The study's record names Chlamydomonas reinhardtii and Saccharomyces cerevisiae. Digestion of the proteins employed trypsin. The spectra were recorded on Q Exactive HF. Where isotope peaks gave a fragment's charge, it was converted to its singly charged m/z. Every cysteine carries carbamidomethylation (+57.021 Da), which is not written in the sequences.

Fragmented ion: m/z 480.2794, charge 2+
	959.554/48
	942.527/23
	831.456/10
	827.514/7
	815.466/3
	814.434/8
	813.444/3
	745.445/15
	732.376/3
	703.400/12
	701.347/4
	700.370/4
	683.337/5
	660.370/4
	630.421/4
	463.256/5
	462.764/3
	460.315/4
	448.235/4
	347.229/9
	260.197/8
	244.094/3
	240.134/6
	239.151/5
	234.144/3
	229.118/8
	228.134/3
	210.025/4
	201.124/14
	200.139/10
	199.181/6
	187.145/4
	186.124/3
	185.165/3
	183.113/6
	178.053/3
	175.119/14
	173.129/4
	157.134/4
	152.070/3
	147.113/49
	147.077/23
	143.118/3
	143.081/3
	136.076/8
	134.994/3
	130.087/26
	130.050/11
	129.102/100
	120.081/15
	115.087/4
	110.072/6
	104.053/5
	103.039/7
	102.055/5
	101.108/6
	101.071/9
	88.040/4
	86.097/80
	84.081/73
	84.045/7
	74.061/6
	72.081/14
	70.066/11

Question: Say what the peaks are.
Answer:
84.045: imm. E-H2O
84.081: imm. K-NH3
86.097: imm. L/I
101.071: imm. Q
101.108: a1
102.055: imm. E
129.102: y1-H2O
130.087: y1-NH3
147.113: y1
239.151: b2-H2O
240.134: b2-NH3
260.197: y2
347.229: y3
460.315: y4
683.337: b6-NH3
700.370: b6
703.400: y6
813.444: b7
814.434: y7-NH3
831.456: y7
959.554: precursor

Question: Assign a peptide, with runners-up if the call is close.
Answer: KQNELSLK [high, 99%]